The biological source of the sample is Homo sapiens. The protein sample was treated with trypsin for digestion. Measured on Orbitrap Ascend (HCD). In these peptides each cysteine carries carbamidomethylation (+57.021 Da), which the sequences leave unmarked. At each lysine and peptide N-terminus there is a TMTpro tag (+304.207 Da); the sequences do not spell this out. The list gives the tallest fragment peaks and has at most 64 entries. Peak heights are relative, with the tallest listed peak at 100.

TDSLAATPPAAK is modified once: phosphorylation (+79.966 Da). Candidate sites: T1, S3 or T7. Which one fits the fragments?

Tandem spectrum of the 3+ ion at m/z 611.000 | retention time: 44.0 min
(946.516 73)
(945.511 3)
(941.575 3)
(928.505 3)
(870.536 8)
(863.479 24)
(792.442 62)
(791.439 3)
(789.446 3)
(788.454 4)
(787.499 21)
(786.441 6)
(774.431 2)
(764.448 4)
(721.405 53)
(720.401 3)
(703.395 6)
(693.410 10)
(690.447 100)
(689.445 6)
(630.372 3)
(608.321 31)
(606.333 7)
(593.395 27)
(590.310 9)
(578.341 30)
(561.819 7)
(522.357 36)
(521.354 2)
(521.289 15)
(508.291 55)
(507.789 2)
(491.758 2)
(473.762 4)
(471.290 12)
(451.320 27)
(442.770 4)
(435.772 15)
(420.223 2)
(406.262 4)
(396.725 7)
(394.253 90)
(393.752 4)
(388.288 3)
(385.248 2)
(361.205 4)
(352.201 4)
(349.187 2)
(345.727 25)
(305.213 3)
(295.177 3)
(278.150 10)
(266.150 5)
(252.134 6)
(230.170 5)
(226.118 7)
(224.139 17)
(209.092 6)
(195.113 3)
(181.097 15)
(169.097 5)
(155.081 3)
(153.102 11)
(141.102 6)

Site: T7. Peptide: TDSLAAT(+79.97)PPAAK. Supporting ion data: b3 at 608.321, b4 at 721.405 and b5 at 792.442. Fit: T7, not S3. Ion evidence (b3 at 608.321, b4 at 721.405 and b5 at 792.442) fits T7, not T1.

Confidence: confident, 99%
Peaks accounted for: y1 = 451.320 | y2 = 522.357 | y3 = 593.395 | y4 = 690.447 | y4^2+ = 345.727 | y5 = 787.499 | y5^2+ = 394.253 | b1 = 406.262 | b2 = 521.289 | b3 = 608.321 | b4 = 721.405 | b5 = 792.442 | b6 = 863.479 | y6-H3PO4 = 870.536 | y6-H3PO4^2+ = 435.772 | y7-H3PO4 = 941.575 | y7-H3PO4^2+ = 471.290 | b3-H2O = 590.310 | b4-H2O = 703.395 | b5-H2O = 774.431 | b7-H3PO4 = 946.516 | a4 = 693.410 | a5 = 764.448 | precursor-H3PO4^3+ = 578.341 | PA-CO internal = 141.102 | PA internal = 169.097 | PP internal = 195.113 | PPA internal = 266.150 | cleaved tag = 305.213